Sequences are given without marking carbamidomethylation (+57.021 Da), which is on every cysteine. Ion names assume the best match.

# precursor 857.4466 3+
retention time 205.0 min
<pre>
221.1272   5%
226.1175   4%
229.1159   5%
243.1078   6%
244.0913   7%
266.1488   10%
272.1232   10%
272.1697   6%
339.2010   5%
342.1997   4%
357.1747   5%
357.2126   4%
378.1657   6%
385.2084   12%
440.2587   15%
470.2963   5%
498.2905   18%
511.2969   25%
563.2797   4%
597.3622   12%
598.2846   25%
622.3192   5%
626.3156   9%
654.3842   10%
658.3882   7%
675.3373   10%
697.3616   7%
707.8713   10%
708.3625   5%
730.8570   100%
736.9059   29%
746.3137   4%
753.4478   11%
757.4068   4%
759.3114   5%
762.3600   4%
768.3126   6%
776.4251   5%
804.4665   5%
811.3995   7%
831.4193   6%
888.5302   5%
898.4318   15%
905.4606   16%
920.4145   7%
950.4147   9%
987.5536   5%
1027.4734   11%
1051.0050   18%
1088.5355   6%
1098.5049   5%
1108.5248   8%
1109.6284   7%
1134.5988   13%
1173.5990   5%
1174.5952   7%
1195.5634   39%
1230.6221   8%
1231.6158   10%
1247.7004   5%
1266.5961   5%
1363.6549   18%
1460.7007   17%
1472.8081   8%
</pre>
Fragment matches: y(2) 272.1697, y(4) 440.2587, y(5) 511.2969, y(6) 626.3156, y(7) 697.3616, y(8) 811.3995, y(9) 898.4318, y(10) 1027.4734, y(11) 1098.5049, y(12) 1195.5634, y(12)²⁺ 598.2846, y(13) 1266.5961, y(14) 1363.6549, y(15) 1460.7007, y(15)²⁺ 730.8570, b(3) 272.1232, b(4) 385.2084, b(5) 498.2905, b(6) 597.3622, b(7) 654.3842, b(8) 753.4478, b(11) 1109.6284, a(4) 357.2126, a(5) 470.2963, int. QP 226.1175, int. DL 229.1159, int. DQ 244.0913, int. PPA 266.1488, int. DLL 342.1997, int. LDQ 357.1747, int. PPAPAE 563.2797
Potential peptides:
* GVDLLVGVLDQPPAPAESNADAPAPR at M+1	highly likely
Modifications: none
Chemical formula: C112H181N31O38
Backbone bonds with an ion: 19 of 25
Neutral mass: 2569.318 Da (M+1 peak)

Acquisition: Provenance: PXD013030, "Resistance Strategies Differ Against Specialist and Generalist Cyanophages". Conditions of this sample: organism: Synechococcus; treatment: cyanophage infection. The enzyme used for digestion was trypsin. The mass spectrometer used was Q Exactive, with HCD as the fragmentation method.